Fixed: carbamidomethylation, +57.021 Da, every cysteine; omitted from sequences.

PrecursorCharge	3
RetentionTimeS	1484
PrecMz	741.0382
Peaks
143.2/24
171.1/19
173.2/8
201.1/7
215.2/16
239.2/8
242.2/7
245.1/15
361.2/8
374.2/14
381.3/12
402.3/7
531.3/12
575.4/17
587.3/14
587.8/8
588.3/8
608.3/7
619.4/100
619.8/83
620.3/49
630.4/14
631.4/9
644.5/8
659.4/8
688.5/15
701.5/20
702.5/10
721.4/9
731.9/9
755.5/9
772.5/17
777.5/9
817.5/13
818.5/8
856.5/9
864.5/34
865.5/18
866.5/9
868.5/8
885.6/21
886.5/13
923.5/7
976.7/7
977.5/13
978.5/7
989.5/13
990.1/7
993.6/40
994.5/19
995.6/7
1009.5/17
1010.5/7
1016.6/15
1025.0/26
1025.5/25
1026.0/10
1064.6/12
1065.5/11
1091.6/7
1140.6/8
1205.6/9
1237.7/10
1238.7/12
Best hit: SKIENSIIMNNCEINSNIK
Confidence: probable
Chemical formula: C91H157N27O33S2 | Mass error: +2.2 ppm | Bond coverage: 10 of 18 | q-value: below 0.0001 | Source protein: Glucose-1-phosphate thymidyltransferase (Nmar_0124, A9A1Q3) | Order taken from the database: S1-S6, N15-S16, N17-K19
What each peak is:
mz,ion
242.2,y2-H2O
374.2,y3
575.4,y5
659.4,b6
688.5,y6
755.5,b7-NH3
772.5,b7
817.5,y7
818.5,y7 M+1
868.5,b8-NH3
885.6,b8
886.5,b8 M+1
977.5,y8
978.5,y8 M+1
1016.6,b9
1091.6,y9
1205.6,y10

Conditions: The sample was sourced from Nitrosopumilus maritimus SCM1. The study asks how growth temperature and iron availability interact to shape iron requirements and iron use efficiency in the marine ammonia-oxidizing archaeon Nitrosopumilus maritimus SCM1. Cultures were grown at 23, 27 and 32 °C under low-iron (250 nM) and high-iron (1.25 µM) conditions, and whole-cell proteomes were compared. Experimental condition: strain: SCM1; material: whole cells; medium: trace metal clean medium with 1 mM ammonia. The digestion used trypsin. Acquired on Orbitrap Fusion. The fragment scans are low resolution (about ±0.5 m/z).